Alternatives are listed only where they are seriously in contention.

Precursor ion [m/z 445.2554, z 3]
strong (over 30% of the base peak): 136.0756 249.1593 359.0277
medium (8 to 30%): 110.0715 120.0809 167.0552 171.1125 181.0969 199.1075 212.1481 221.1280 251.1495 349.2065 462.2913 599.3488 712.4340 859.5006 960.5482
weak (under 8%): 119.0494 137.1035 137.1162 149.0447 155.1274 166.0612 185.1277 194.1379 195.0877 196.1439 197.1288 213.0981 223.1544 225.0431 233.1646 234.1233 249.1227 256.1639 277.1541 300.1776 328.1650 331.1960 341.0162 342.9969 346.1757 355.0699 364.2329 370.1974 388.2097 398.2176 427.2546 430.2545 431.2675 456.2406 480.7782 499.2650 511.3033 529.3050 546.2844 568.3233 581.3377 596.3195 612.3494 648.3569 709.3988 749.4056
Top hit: IYPTFLHLHGK[+8.0142], probability 0.99
PTMs: a heavy SILAC label on K11
Calculated mass: 1332.7434 Da
Precursor error: +0.7 ppm
Backbone bonds with an ion: 9 of 10
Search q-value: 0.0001
Species: Homo sapiens
Measured neutral mass: 1332.744 Da
Order not shown by the fragments: I1-Y2
Marked peaks:
110.0715 → imm(H)
120.0809 → imm(F)
136.0756 → imm(Y)
137.1162 → y1-H2O
155.1274 → y1
171.1125 → int. PT-CO
181.0969 → int. PT-H2O
194.1379 → y2-H2O
195.0877 → int. HG
199.1075 → int. PT
212.1481 → y2
221.1280 → int. TF-CO
223.1544 → int. LH-CO
249.1227 → int. TF
249.1593 → a2
251.1495 → int. LH
277.1541 → b2
300.1776 → y5++
328.1650 → int. PTF-H2O
331.1960 → y3-H2O
346.1757 → int. PTF
349.2065 → y3
364.2329 → int. LHL
388.2097 → int. HLH
398.2176 → int. FLH
430.2545 → y7++
462.2913 → y4
480.7782 → y8++
499.2650 → int. TFLH
511.3033 → int. FLHL
529.3050 → y9++
596.3195 → int. PTFLH
599.3488 → y5
709.3988 → int. PTFLHL
712.4340 → y6
859.5006 → y7
960.5482 → y8

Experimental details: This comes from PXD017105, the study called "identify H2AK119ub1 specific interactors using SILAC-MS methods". Organism(s): Homo sapiens. Conditions of this sample: strain: HEK293T; material: nuclear extract pull-down; extract: mononucleosome pull-down, in-gel digest; bait: H2AK119ub1 mononucleosome and unmodified H2A mononucleosome mixed. The proteins had been digested by trypsin. Which instrument and fragmentation? Q Exactive and HCD.